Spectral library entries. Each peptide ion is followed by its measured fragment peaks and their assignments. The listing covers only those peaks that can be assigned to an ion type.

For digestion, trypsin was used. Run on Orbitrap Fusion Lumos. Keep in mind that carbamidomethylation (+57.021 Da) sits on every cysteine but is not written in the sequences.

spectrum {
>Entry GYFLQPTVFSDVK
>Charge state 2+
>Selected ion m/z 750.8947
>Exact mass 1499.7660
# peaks
129.102,31 = y1-H2O
136.076,39 = Y immonium
147.113,20 = y1
173.129,14 = internal-TV-CO
193.097,29 = a2
201.124,11 = internal-TV
221.092,36 = b2
233.165,29 = internal-FL-CO
242.151,12 = internal-LQ
246.181,14 = y2
261.160,12 = internal-FL
368.161,59 = b3
595.309,19 = y5
647.306,20 = internal-PTVFSD
892.474,100 = y8
1003.515,35 = y9-NH3
1020.537,9 = y9
1133.616,11 = y10
}
Confidence: high

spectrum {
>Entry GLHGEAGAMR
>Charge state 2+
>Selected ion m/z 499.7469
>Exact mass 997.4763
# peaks
110.071,53 = H immonium
143.118,12 = a2
175.119,21 = y1
195.088,8 = internal-HG
290.162,22 = b3-H2O
308.173,18 = b3
405.689,8 = y8-H2O++
414.694,89 = y8++
434.218,7 = y4
505.258,22 = y5
634.301,15 = y6
691.322,100 = y7
828.383,11 = y8
}
Confidence: high

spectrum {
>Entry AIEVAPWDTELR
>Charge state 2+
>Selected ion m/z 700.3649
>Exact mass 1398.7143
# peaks
157.134,31 = a2
159.092,6 = W immonium
175.119,14 = y1
185.129,32 = b2
201.124,10 = internal-EV-CO
215.140,5 = internal-IE-CO
229.119,6 = internal-EV
243.135,9 = internal-IE
288.203,9 = y2
300.156,6 = internal-EVA
314.172,30 = b3
413.240,10 = b4
458.731,15 = y7++
518.294,15 = y4
633.321,8 = y5
819.401,7 = y6
899.429,5 = y7-NH3
916.453,100 = y7
987.490,44 = y8
1086.557,19 = y9
1215.599,18 = y10
}
Confidence: high

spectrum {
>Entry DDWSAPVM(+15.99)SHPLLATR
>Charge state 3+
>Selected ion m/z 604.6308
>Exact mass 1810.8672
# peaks
159.092,94 = W immonium
169.134,15 = internal-PV-CO
175.120,21 = y1
197.128,10 = internal-PV
231.062,9 = b2
344.165,8 = internal-PVM(+15.99)
347.206,8 = y3
521.280,16 = y9++
570.815,13 = y10++
587.343,44 = y11-CH4SO++
619.342,100 = y11++
622.863,11 = y12-CH4SO++
654.861,27 = y12++
666.375,9 = y13-CH4SO++
670.427,67 = y6
698.376,18 = y13++
807.485,12 = y7
894.518,24 = y8
977.559,19 = y9-CH4SO
1041.556,15 = y9
}
Confidence: high

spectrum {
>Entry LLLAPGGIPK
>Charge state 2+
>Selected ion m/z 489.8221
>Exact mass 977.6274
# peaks
129.103,31 = y1-H2O
147.113,23 = y1
199.181,98 = a2
226.156,17 = y2-H2O
227.176,76 = b2
244.166,100 = y2
284.678,23 = y6++
325.188,28 = internal-PGGI
340.260,13 = b3
568.347,82 = y6
639.383,34 = y7
752.467,54 = y8
}
Confidence: high

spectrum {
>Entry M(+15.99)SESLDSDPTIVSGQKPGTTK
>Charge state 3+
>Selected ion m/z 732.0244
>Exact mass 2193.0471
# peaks
171.077,15 = b2-CH4SO
171.113,17 = internal-PT-CO
187.145,33 = internal-TI-CO
199.109,19 = internal-PT
201.124,12 = internal-SL
207.080,17 = a2
215.140,12 = internal-TI
235.075,66 = b2
300.120,12 = b3-CH4SO
312.193,17 = internal-PTI
364.119,37 = b3
501.780,12 = y10++
503.285,82 = y5
558.331,28 = y11++
631.378,28 = y6
657.375,56 = y13++
758.397,15 = y15++
816.452,49 = y8
881.309,17 = b8
903.490,100 = y9
1002.559,86 = y10
1061.419,19 = b10-H2O
1115.640,16 = y11
1313.740,39 = y13
1428.743,11 = y14
}
Confidence: high